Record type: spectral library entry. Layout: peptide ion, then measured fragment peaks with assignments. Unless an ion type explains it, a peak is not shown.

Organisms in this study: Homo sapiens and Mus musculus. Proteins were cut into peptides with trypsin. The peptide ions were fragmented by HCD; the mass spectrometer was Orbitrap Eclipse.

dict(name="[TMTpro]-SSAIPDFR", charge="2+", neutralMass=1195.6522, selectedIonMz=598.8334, mz_values=[120.081,158.092,175.119,185.092,213.087,305.161,305.215,322.188,360.156,392.247,420.188,461.268,479.279,517.241,522.321,532.305,534.268,550.316,635.406,647.351,663.400,718.389,805.420,875.479], intensity_values=[4.72,4.29,15.09,1.16,5.27,10.14,2.90,100.00,2.11,3.36,1.65,1.04,6.12,8.86,5.47,2.08,6.53,19.91,3.32,1.14,11.74,1.40,1.81,7.55], assignment=["imm F","y(1)-NH3","y(1)","int PD-CO","int PD","y(2)-NH3","whole tag","y(2)","int PDF","b(1)","y(3)-NH3","b(2)-H2O","b(2)","y(4)-NH3","a(3)","b(3)-H2O","y(4)","b(3)","a(4)","y(5)","b(4)","y(6)","y(7)","b(6)"])
ID confidence: 0.99

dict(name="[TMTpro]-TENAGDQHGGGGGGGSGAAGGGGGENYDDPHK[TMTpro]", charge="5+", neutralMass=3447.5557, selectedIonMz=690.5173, mz_values=[136.075,187.071,226.082,229.093,235.119,244.093,278.113,294.693,301.114,305.214,343.219,406.262,451.320,458.246,535.305,539.778,579.279,588.379,596.799,607.789,636.300,649.348,664.812,685.431,693.322,718.342,720.384,721.832,746.853,750.343,775.363,778.853,800.458,803.874,813.364,822.369,841.875,850.880,886.399,892.432,915.486,1020.490,1157.551], intensity_values=[6.05,8.13,6.12,5.33,16.00,8.61,6.82,34.59,6.37,11.74,49.78,8.57,65.58,8.73,16.28,10.57,11.55,30.13,23.44,13.22,10.38,29.35,18.95,100.00,20.50,8.98,9.70,29.03,9.16,36.96,11.40,53.12,7.28,19.02,20.76,7.94,44.75,61.43,16.71,32.79,8.76,28.15,10.88], assignment=["imm Y","int GE","int EN-H2O","int GGGG","int PH","int EN","int NY","y(2)^2","int GDQ","whole tag","y(3)^2","b(1)","y(1)","y(5)^2","b(2)","y(6)^2","b(8)^2","y(2)","y(7)^2","b(9)^2","b(10)^2","b(3)","b(11)^2","y(3)","b(12)^2","y(10)^2","b(4)","b(13)^2","y(11)^2","b(14)^2","y(12)^2","b(15)^2","y(4)","y(13)^2","b(16)-H2O^2","b(16)^2","b(17)-H2O^2","b(17)^2","b(18)^2","b(6)","y(5)","b(7)","b(8)"])
ID confidence: 0.99

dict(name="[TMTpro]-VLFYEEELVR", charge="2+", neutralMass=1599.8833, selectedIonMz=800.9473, mz_values=[120.081,136.076,158.092,175.119,185.165,213.160,233.165,241.082,257.161,259.093,261.160,274.188,293.113,305.215,311.139,370.125,372.177,376.288,387.272,388.135,404.283,422.156,516.314,517.367,553.266,645.357,664.436,774.400,827.499,937.462,956.541,1084.530,1085.583,1197.614,1214.627], intensity_values=[30.88,41.34,18.15,100.00,10.76,8.25,7.88,12.27,19.47,22.61,13.32,15.87,19.01,45.57,10.61,9.11,8.97,37.52,53.11,11.44,74.87,18.30,51.80,50.18,10.55,49.30,66.45,10.88,30.53,29.34,30.70,36.34,22.54,63.60,19.46], assignment=["imm F","imm Y","y(1)-NH3","y(1)","int LV-CO","int LV","int LF-CO","int EE-H2O","y(2)-NH3","int EE","int LF","y(2)","int YE","whole tag","int FY","int EEE-H2O","int EEL","a(1)","y(3)","int EEE","b(1)","int YEE","y(4)","b(2)","int LFYE","y(5)","b(3)","y(6)","b(4)","y(7)","b(5)","y(8)","b(6)","y(9)","b(7)"])
ID confidence: 0.99

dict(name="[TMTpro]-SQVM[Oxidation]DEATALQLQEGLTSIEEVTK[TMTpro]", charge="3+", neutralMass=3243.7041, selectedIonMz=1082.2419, mz_values=[305.214,315.130,362.136,392.112,392.247,451.320,502.295,520.305,552.368,591.379,619.373,651.436,766.408,780.476,817.437,881.435,909.521,910.522,946.475,1010.482,1017.513,1022.599,1118.563,1182.564,1189.601,1253.600], intensity_values=[26.28,18.20,14.43,14.37,27.18,89.38,17.79,83.38,94.25,34.80,100.00,39.89,80.78,41.66,24.86,45.35,26.12,27.64,21.79,29.14,34.07,23.31,20.01,21.07,29.25,44.75], assignment=["whole tag","int QEG","int VM[Oxidation]D","int M[Oxidation]DE","b(1)","y(1)","b(2)-H2O","b(2)","y(2)","a(3)","b(3)","y(3)","b(4)","y(4)","b(5)-CH4SO","b(5)","y(5)","y(5)+i","b(6)-CH4SO","b(6)","b(7)-CH4SO","y(6)","b(8)-CH4SO","b(8)","b(9)-CH4SO","b(9)"])
ID confidence: 0.99

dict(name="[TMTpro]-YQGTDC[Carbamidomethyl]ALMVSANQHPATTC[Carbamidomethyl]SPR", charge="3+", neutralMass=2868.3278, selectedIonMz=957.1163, mz_values=[159.076,169.097,175.119,235.119,243.109,255.145,270.145,272.172,305.214,342.177,359.204,402.162,440.283,468.278,519.234,596.336,618.255,620.281,653.357,721.329,754.404,792.366,869.431,871.409,872.396,889.418,1026.477,1029.461,1072.503,1100.498,1137.510,1154.534,1155.537,1185.589,1213.582,1268.578,1269.580,1339.616,1340.616,1344.621,1409.627,1426.647,1427.649,1525.714,1526.717], intensity_values=[3.39,4.57,6.63,4.51,3.53,12.15,4.29,10.77,7.02,3.50,5.52,3.85,7.33,26.39,5.69,25.68,4.44,7.45,14.89,9.12,11.43,10.09,26.54,3.96,8.62,100.00,15.39,15.15,6.31,36.62,4.68,4.12,4.42,4.05,22.18,7.39,7.84,5.48,5.58,7.78,4.04,15.95,19.20,6.10,8.40], assignment=["int GT","int PA","y(1)","int HP","int NQ","y(2)-NH3","int PAT","y(2)","whole tag","y(3)-NH3","y(3)","int QGTD","a(1)","b(1)","y(4)","b(2)","int PATTC[Carbamidomethyl]S","y(5)","b(3)","y(6)","b(4)","y(7)","b(5)","y(8)-H2O","y(8)-NH3","y(8)","y(9)","b(6)","a(7)","b(7)","y(21)^2","y(10)","y(10)+i","a(8)","b(8)","y(11)","y(11)+i","y(12)","y(12)+i","b(9)","y(13)-NH3","y(13)","y(13)+i","y(14)","y(14)+i"])
ID confidence: 0.99